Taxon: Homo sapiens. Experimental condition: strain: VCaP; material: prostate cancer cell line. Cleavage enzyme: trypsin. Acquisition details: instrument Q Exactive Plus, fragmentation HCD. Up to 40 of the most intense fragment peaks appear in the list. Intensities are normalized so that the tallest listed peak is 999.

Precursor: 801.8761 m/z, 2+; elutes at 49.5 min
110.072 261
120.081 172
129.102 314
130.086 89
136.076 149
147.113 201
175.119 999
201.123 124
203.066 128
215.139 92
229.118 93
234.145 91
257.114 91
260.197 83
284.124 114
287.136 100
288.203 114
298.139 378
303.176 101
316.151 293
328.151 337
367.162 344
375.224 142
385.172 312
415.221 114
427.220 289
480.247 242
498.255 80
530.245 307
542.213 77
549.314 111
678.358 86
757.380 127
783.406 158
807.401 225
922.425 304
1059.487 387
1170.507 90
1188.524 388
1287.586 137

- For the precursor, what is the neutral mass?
  A neutral mass of 1601.738 Da follows from (m/z − 1.00728) × 2.

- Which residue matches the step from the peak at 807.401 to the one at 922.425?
  The peaks are 115.024 apart, matching aspartate (D) with residue mass 115.027.

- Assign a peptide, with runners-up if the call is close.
  DSLVEHDEEFVQR - 99%

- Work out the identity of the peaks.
  110.072 -> H immonium | 120.081 -> F immonium | 175.119 -> y1 | 201.123 -> SL internal | 203.066 -> b2 | 229.118 -> VE internal | 298.139 -> b3-H2O | 303.176 -> y2 | 316.151 -> b3 | 415.221 -> b4 | 530.245 -> y8^2 | 549.314 -> y4 | 678.358 -> y5 | 807.401 -> y6 | 922.425 -> y7 | 1059.487 -> y8 | 1170.507 -> y9-H2O | 1188.524 -> y9 | 1287.586 -> y10

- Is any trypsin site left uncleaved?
  It has none.

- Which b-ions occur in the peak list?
  b2, b3 and b4.